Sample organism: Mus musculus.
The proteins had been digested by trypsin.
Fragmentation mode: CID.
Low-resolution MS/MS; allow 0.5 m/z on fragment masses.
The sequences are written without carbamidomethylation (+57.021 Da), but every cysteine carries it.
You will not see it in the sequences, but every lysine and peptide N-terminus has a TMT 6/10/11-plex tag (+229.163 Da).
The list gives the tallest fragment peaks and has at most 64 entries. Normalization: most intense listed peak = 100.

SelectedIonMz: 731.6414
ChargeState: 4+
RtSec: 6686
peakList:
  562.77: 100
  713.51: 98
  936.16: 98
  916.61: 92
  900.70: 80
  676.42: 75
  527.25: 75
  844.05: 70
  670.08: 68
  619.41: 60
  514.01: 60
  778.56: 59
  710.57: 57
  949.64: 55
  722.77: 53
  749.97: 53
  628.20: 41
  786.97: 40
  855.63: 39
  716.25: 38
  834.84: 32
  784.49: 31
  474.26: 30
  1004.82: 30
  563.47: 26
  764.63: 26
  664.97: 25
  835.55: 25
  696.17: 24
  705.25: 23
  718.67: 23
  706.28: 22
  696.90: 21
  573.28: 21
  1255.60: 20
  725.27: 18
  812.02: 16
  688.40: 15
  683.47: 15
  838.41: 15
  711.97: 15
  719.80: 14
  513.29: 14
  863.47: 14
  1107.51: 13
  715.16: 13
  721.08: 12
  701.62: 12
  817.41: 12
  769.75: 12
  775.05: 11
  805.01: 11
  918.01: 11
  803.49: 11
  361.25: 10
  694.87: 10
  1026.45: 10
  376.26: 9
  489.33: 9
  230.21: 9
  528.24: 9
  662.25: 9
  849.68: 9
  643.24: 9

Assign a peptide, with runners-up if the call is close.
ELFSPLHALNFGIGGDSTQHVLWR
Confidence: almost certain

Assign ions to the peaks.
361.25 y2
474.26 y3
573.28 y4
710.57 y5
838.41 y6
1026.45 y8
514.01 y8 2+
1255.60 y11
713.51 y13 2+
786.97 y14 2+
844.05 y15 2+
900.70 y16 2+
936.16 y17 2+
1004.82 y18 2+
670.08 y18 3+
619.41 b3
803.49 b5
916.61 b6
527.25 b7 2+
676.42 b10 2+
749.97 b11 2+
778.56 b12 2+
834.84 b13 2+
863.47 b14 2+
949.64 b16 2+
784.49 b20 3+
688.40 b4-H2O